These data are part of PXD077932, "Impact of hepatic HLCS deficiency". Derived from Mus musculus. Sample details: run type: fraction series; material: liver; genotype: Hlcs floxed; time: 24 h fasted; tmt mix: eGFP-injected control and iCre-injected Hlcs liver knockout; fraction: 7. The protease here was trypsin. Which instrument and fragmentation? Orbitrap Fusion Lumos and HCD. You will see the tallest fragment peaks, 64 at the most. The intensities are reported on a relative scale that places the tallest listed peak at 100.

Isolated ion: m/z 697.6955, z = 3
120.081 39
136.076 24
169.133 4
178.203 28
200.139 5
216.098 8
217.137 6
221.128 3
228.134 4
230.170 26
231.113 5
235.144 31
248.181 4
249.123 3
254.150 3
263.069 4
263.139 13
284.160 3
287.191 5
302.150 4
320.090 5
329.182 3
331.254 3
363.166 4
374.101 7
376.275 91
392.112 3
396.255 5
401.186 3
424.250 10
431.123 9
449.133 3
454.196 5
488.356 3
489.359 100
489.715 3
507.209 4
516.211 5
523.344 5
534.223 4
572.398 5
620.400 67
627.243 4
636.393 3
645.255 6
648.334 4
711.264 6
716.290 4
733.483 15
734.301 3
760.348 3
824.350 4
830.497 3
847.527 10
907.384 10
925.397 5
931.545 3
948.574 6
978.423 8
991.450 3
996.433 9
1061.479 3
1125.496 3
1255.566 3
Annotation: 376.28: y1 +K(tmt), 489.36: y2 +I, 620.40: y3 +M, 733.48: y4 +L, 847.53: y5 +N, 948.57: y6 +T, 263.14: b2 +YV, 507.21: b4 +ED, 711.26: b6 +M(ox)G, 824.35: b7 +L, 925.40: b8 +T, 996.43: b9 +A, 830.50: y5-17, 931.55: y6-17, 760.35: b7-64, 907.38: b8-18, 978.42: b9-18, 1125.50: b10-18, 235.14: a2, 200.14: internal-NL-28, 216.10: internal-TN, 221.13: internal-FT-28, 228.13: internal-NL, 231.11: internal-FT-18, 249.12: internal-FT, 263.07: internal-DM(ox), 320.09: internal-DM(ox)G, 329.18: internal-TNL, 363.17: internal-FTN, 374.10: internal-EDM(ox)-18, 392.11: internal-EDM(ox), 449.13: internal-EDM(ox)G, 120.08: imm(F), 136.08: imm(Y), 230.17: cleaved tag
Call: YVEDM(ox)GLTAFTNLMIK(tmt) - confident, 99%
Precursor mass error: +0.8 ppm; Bond coverage: 12 of 15; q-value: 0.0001; Protein's organism: Mus musculus; Measured neutral mass: 2090.065 Da